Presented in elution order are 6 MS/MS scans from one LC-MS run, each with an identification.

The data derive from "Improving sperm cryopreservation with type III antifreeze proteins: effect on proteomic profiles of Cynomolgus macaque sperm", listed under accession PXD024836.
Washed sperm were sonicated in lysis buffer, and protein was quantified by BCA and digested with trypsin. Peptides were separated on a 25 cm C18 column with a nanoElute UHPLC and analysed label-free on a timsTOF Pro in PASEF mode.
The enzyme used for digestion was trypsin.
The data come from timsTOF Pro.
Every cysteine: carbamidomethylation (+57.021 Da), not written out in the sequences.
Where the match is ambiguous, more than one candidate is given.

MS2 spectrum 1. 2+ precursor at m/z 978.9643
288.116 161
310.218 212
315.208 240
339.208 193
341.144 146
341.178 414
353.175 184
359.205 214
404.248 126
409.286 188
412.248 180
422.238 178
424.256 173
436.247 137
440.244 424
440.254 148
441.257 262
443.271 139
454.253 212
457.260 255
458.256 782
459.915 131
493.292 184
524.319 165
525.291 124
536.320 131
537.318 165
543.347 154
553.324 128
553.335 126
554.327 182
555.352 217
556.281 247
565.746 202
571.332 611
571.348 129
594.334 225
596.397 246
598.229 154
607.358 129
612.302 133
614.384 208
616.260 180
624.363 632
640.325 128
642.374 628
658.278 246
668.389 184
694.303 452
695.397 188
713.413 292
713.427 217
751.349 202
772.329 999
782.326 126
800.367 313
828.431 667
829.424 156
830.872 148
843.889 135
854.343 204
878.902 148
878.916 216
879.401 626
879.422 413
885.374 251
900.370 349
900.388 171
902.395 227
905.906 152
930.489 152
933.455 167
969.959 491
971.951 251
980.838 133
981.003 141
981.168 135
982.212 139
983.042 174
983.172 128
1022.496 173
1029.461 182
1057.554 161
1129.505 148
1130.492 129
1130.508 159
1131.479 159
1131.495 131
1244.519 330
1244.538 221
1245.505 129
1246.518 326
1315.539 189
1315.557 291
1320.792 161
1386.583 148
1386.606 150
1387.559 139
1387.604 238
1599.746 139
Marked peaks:
ion	m/z
y_7	772.329
b_5	458.256
b_9	828.431
b_7-18	624.363
b_7	642.374
p-18^2+	969.959
b_5-18	440.244
b_4-18	341.178
y_17^2+ iso1	879.422
b_8	713.413
y_12	1315.557
y_12^2+	658.278
y_13 iso1	1387.604
y_11	1244.538
y_17^2+	878.916
a_7	614.384
b_8-18	695.397
y_8	900.388
int. ADT	288.116
b_11	1057.554
y_10 iso1	1130.508
a_6	543.347
b_18^2+	905.906
y_13	1386.606
y_4	440.254
y_10	1129.505
y_6	612.302
b_6	571.348
b_6-18	553.335
Matches:
1. TVASVLAADTQQCGDGVHK [99%]

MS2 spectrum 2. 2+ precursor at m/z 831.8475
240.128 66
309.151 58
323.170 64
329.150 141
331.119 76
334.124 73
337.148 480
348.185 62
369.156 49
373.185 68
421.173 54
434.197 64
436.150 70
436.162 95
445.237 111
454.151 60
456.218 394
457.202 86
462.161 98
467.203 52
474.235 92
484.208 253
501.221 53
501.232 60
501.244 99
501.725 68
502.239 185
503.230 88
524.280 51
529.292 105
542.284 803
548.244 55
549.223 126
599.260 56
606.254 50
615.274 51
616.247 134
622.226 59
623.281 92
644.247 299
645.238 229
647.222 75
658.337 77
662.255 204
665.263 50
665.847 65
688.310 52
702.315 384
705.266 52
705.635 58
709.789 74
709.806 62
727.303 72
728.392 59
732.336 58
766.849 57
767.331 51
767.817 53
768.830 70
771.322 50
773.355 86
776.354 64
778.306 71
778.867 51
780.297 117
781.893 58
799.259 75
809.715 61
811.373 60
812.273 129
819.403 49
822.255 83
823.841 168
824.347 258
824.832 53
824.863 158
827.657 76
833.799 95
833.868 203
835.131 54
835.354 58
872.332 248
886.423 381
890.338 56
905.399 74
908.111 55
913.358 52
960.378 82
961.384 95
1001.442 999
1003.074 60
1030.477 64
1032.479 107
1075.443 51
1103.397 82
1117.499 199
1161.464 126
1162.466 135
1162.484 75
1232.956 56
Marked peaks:
ion	m/z
y_9	1001.442
y_5	542.284
b_3-18	337.148
y_6	702.315
b_5-18	644.247
b_4-18	484.208
b_7-18	872.332
b_5-17	645.238
b_5	662.255
b_4	502.239
y_10 iso1	1162.466
y_10	1161.464
y_4	445.237
int. QFC	436.162
b_8	961.384
y_7	773.355
b_9-18	1103.397
int. PQF	373.185
y_12-18^2+	709.806
y_3	348.185
y_9^2+	501.232
int. PPN	309.151
b_7	890.338
y_13^2+	767.331
y_5-18	524.280
Matches:
1. EPQFCPMACPPNSK [99%]

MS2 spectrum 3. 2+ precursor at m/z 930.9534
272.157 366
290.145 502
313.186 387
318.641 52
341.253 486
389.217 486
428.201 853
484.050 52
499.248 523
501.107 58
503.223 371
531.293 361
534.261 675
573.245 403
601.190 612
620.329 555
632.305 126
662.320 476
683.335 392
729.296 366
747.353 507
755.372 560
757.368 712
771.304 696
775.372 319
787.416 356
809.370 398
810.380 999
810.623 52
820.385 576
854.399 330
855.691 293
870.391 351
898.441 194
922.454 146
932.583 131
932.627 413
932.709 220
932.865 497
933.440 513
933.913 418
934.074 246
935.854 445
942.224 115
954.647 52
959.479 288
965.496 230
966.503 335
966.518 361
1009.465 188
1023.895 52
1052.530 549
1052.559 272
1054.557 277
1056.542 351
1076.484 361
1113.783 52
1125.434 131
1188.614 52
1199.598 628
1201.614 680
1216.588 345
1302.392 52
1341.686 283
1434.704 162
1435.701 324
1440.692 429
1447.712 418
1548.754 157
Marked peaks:
ion	m/z
y_14^2+	810.380
y_10	1199.598
y_6	755.372
b_5	499.248
y_2	290.145
b_6	662.320
b_13-18	1440.692
b_7	809.370
b_3	313.186
y_4	531.293
y_9	1052.559
y_13	1548.754
p-17^2+	922.454
Matches:
1. IQADAYFSPIHSQLDR [99%]

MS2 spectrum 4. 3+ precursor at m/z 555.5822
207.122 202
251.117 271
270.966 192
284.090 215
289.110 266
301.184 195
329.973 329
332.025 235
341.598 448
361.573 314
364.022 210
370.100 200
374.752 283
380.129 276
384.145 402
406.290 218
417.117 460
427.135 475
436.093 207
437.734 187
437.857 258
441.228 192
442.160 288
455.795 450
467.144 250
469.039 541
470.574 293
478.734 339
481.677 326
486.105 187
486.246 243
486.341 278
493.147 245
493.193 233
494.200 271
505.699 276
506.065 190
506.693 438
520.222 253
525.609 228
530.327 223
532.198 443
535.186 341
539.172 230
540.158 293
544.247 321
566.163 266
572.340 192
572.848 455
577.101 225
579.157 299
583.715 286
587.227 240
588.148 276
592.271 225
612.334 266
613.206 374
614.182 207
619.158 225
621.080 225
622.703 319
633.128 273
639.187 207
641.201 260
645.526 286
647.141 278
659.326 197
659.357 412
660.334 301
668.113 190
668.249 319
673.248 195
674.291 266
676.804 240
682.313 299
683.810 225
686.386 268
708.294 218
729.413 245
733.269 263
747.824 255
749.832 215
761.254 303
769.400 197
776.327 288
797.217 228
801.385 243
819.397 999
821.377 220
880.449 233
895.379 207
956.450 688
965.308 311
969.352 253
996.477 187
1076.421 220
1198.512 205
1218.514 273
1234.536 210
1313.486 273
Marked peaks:
ion	m/z
y_6	819.397
y_7	956.450
y_5	659.357
y_7^2+	478.734
y_8^2+	544.247
y_10^2+	682.313
y_12^2+	776.327
y_11^2+	747.824
y_6-18	801.385
y_4	530.327
y_9-18	1198.512
Matches:
1. LGMFEMHCEELIR [90%]

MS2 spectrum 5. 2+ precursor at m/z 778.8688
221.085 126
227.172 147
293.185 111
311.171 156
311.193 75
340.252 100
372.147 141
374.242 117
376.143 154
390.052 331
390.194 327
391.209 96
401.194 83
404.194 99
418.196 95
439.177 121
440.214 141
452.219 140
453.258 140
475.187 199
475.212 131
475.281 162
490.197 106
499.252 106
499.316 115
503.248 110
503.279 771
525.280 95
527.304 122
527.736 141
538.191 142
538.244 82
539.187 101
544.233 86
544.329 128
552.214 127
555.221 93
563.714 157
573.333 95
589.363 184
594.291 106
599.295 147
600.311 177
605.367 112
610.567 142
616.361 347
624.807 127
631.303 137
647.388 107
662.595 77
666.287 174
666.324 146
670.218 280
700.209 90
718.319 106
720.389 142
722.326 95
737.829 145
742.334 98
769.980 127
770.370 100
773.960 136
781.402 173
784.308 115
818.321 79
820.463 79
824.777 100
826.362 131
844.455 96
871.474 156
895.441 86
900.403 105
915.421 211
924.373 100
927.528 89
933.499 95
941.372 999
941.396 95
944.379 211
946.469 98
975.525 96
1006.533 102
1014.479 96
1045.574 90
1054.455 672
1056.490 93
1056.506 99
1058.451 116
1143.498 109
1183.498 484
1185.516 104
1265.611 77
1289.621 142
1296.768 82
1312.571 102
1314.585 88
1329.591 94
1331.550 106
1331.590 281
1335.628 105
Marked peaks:
ion	m/z
y_7	941.372
b_4	503.279
y_8	1054.455
y_9	1183.498
b_5	616.361
int. IFE	390.194
b_2	227.172
int. YCDV	538.191
y_8^2+	527.736
b_3	374.242
y_10-18	1312.571
y_3	404.194
y_11^2+	722.326
Matches:
1. LIFELYCDVCPK [99%]

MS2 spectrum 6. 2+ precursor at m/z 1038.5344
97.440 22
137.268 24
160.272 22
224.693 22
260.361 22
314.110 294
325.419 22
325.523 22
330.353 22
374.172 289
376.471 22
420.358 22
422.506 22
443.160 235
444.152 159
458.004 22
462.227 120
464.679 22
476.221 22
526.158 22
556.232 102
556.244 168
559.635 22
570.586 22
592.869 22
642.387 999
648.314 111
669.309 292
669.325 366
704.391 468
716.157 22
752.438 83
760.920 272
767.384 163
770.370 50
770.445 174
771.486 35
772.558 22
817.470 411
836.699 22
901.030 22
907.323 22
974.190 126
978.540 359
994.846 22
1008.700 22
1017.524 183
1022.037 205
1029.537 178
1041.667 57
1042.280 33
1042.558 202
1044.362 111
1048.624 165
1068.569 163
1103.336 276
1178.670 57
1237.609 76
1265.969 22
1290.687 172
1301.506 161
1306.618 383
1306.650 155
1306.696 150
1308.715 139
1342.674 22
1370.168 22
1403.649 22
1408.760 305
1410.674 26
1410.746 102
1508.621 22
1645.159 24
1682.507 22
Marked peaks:
ion	m/z
y_6	642.387
y_13^2+	704.391
y_15^2+	817.470
b_6	669.325
y_9	978.540
int. MEI	374.172
y_14^2+	760.920
b_4	443.160
p-18^2+	1029.537
y_7	770.445
b_5	556.244
b_12	1306.650
y_7-18	752.438
y_11	1178.670
b_7	770.370
Matches:
1. (pyro)-QAMEILTQLSHAQPTLGVR [90%]